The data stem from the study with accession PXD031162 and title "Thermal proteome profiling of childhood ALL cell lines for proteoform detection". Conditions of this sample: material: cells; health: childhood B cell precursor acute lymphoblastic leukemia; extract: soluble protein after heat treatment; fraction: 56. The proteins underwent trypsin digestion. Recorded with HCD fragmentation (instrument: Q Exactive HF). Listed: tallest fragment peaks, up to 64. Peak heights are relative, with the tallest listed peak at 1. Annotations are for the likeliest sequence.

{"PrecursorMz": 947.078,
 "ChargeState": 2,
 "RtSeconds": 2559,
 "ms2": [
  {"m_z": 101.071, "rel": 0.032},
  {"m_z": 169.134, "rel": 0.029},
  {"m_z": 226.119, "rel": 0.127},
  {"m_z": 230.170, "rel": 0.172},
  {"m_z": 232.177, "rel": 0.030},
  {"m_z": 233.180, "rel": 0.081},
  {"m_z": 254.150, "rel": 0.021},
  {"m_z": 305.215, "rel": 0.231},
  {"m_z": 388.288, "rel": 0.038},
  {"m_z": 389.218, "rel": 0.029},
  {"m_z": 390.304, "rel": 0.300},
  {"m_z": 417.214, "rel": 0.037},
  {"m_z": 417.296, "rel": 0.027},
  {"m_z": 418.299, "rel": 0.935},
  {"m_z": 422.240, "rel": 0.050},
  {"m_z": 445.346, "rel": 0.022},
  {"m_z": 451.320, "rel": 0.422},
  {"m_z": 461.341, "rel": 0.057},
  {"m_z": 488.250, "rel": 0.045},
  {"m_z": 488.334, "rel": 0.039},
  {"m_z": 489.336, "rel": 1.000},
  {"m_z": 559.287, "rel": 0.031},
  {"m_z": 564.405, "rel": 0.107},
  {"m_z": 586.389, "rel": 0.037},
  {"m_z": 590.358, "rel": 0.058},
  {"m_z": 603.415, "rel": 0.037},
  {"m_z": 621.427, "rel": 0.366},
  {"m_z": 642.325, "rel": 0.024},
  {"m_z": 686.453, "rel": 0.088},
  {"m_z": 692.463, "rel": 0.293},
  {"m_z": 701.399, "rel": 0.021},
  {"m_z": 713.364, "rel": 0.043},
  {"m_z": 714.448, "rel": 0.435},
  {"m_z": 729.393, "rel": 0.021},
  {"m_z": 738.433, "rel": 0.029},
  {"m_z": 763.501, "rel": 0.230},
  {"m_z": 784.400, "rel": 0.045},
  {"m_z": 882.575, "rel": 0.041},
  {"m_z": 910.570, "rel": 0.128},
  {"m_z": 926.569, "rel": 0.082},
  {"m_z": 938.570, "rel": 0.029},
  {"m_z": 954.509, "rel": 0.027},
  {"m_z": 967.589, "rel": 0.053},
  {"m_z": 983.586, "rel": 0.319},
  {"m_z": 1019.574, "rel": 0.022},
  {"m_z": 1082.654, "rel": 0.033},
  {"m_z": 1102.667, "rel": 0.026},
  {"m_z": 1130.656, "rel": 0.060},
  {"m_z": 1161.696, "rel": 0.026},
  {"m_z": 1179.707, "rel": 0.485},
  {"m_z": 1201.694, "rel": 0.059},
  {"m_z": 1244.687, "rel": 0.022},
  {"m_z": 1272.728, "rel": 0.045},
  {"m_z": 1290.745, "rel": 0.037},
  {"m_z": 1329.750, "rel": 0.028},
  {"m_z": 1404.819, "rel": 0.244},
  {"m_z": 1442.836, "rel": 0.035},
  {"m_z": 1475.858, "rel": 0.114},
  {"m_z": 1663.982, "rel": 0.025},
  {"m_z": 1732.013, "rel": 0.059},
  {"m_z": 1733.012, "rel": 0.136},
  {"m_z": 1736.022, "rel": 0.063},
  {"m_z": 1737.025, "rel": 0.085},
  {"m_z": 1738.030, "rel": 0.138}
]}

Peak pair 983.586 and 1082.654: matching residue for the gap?
Taking the difference yields 99.068, in agreement with valine (V), residue mass 99.068.

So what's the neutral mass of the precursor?
The m/z less the proton mass (1.00728), all multiplied by 2, is 1892.141 Da.

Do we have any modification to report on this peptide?
Yes (a TMTpro tag on the N-terminus and a TMTpro tag on K13).

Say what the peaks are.
451.320: y_1
564.405: y_2
621.427: y_3
692.463: y_4
763.501: y_5
926.569: y_6
983.586: y_7
1082.654: y_8
1179.707: y_9
590.358: y_9++
1404.819: y_11
1475.858: y_12
738.433: y_12++
418.299: b_1
489.336: b_2
586.389: b_3
714.448: b_4
910.570: b_6
967.589: b_7
1130.656: b_8
1201.694: b_9
1272.728: b_10
1329.750: b_11
1442.836: b_12
603.415: y_3-H2O
1290.745: y_10-NH3
390.304: a_1
461.341: a_2
686.453: a_4
882.575: a_6
938.570: prec-NH3++
226.119: internal PQ
254.150: internal PVG
417.214: internal PVGY
422.240: internal PQPV
488.250: internal PVGYA
559.287: internal PVGYAA
642.325: internal PQPVGY
101.071: Q immonium
305.215: whole tag

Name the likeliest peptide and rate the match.
[+304.2071]-IAPQPVGYAAGLK[+304.2071]
Posterior probability: 99%
Close rivals: none

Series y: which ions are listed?
y1, y2, y3, y4, y5, y6, y7, y8, y9, y11 and y12.

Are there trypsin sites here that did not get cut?
Zero.